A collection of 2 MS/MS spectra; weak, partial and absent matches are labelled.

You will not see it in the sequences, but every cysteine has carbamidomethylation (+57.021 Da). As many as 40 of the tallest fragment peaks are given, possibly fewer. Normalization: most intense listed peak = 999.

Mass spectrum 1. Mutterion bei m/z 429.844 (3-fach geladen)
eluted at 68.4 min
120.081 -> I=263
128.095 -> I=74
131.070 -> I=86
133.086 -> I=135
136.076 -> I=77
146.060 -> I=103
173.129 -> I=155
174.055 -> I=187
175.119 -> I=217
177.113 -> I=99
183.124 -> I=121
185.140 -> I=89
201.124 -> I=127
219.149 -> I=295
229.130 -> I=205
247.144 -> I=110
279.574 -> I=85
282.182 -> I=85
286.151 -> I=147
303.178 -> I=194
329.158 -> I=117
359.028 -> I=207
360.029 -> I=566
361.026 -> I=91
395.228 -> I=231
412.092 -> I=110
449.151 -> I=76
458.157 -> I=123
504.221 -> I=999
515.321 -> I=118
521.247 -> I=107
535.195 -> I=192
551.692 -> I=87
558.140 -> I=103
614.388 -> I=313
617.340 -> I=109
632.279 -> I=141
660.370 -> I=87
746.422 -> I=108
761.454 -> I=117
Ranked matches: unassigned

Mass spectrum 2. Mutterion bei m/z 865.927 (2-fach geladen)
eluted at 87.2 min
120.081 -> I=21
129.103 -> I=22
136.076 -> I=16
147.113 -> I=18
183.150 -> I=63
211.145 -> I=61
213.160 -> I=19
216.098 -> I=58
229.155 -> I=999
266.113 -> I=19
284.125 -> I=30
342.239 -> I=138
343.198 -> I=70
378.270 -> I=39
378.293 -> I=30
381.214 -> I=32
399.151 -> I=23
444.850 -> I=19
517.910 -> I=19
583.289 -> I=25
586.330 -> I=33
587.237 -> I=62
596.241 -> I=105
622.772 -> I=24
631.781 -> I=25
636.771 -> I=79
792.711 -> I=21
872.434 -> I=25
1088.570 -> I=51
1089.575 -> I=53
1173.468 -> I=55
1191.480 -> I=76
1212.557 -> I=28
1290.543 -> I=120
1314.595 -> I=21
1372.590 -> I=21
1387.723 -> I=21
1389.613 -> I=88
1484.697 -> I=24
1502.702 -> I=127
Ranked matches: unassigned

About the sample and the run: The sample derives from Homo sapiens. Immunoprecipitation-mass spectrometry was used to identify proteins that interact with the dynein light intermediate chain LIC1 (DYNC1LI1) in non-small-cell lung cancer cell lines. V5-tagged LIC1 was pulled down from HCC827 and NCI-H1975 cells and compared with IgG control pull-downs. Sample conditions: strain: NCI-H1975; material: cell lysate immunoprecipitate; extract: anti-V5 immunoprecipitation, in-gel digest. The proteins were cleaved with trypsin. Acquired with HCD fragmentation.